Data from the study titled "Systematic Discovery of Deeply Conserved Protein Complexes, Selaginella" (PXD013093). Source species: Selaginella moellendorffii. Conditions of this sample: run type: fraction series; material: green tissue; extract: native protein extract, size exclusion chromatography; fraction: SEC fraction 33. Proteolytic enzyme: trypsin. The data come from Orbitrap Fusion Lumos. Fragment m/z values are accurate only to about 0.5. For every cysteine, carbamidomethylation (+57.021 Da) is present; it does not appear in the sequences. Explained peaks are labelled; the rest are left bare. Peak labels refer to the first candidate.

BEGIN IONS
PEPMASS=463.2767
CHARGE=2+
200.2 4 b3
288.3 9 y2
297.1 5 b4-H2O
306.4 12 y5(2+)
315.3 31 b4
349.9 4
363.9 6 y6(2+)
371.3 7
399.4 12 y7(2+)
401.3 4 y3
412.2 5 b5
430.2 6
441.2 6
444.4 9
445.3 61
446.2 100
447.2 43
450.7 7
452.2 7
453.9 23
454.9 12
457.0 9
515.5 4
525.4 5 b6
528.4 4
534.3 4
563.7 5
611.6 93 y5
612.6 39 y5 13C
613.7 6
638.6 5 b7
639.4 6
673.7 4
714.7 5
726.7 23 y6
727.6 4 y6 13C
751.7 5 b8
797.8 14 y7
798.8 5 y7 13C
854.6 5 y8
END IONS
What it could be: {"AGADPLLLR": "high, 99%"}
Formula: C41H72N12O12
Calculated monoisotopic mass: 924.5393 Da
Mass error: -0.5 ppm
Explained intensity: 46%
Bonds covered: 8 of 8
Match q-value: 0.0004
Order not shown by the fragments: none